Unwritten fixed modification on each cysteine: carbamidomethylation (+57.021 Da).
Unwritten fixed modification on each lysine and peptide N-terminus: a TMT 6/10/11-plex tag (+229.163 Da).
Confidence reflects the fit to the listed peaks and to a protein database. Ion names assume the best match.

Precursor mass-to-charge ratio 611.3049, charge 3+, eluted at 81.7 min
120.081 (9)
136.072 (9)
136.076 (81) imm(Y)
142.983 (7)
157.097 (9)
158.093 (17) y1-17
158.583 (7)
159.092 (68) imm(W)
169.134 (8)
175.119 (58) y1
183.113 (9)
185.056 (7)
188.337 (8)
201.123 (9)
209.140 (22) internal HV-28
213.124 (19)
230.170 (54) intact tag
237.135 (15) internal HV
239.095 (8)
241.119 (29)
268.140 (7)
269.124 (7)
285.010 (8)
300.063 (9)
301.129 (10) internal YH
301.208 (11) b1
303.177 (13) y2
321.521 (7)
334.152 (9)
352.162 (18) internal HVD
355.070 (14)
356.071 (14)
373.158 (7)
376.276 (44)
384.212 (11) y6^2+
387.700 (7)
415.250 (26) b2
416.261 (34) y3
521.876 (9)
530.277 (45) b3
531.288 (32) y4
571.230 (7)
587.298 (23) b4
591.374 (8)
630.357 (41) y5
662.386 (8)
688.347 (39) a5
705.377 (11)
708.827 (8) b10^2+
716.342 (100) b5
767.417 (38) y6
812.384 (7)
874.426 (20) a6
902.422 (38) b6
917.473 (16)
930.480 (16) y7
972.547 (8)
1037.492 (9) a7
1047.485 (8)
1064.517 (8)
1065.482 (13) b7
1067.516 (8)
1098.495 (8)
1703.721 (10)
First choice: ANDGEWYHVDIQR
Assignment confidence: 0.99
Elemental formula: C78[13C]4H119N22[15N]O25
Intensity explained: 69%
Backbone bonds with an ion: 12 of 12
Observed mass: 1830.893 Da
Residues whose order the peaks leave open: none

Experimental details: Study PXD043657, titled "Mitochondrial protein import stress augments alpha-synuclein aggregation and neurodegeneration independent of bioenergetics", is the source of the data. Derived from Mus musculus. Protease: trypsin. Source instrument: Orbitrap Fusion Lumos.